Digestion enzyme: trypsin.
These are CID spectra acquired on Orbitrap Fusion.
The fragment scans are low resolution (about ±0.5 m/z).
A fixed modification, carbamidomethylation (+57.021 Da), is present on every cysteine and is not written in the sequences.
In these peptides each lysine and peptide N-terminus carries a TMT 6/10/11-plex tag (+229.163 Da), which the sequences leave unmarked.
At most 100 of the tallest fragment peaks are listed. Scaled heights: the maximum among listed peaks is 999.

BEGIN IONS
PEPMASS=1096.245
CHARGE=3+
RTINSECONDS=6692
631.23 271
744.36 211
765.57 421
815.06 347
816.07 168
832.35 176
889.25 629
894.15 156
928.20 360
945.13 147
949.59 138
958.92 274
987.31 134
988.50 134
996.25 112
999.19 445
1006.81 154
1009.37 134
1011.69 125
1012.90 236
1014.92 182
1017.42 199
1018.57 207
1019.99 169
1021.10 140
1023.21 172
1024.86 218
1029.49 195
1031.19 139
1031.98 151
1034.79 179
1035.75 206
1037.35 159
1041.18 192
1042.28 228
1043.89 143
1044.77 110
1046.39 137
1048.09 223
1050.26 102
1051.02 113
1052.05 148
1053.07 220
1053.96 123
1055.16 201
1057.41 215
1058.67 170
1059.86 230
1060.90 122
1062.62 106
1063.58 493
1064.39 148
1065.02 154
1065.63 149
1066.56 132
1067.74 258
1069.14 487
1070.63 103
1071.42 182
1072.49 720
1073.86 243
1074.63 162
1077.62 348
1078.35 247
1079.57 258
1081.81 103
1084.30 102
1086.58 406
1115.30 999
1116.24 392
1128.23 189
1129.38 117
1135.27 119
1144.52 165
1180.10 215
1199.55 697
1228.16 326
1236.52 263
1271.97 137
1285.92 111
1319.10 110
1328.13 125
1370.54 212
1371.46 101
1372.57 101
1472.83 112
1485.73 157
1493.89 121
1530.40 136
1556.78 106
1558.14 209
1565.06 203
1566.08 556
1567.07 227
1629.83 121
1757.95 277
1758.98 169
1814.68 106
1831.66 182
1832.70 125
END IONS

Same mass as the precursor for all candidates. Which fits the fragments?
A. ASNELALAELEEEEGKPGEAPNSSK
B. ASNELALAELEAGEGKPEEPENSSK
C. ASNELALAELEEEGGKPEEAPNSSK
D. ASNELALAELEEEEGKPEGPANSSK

Option D: ASNELALAELEEEEGKPEGPANSSK. Counting the matched b and y ions gives 26 for A, 18 for B, 19 for C and 28 for D.

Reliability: 0.99
Marked peaks:
631.23,b4
765.57,y11^2
815.06,b6 or b13^2
832.35,y6
889.25,y7
894.15,y13^2
928.20,b7
958.92,y14^2
999.19,b8
1023.21,y15^2
1077.62,b16-18^2
1086.58,b16^2
1115.30,y9
1116.24,y9+i
1128.23,b9
1129.38,b9+i
1144.52,y17^2
1180.10,y18^2
1199.55,b18^2
1228.16,b19^2
1236.52,y19^2
1271.97,y20^2
1370.54,b11
1371.46,b11+i
1493.89,y24^2
1814.68,b15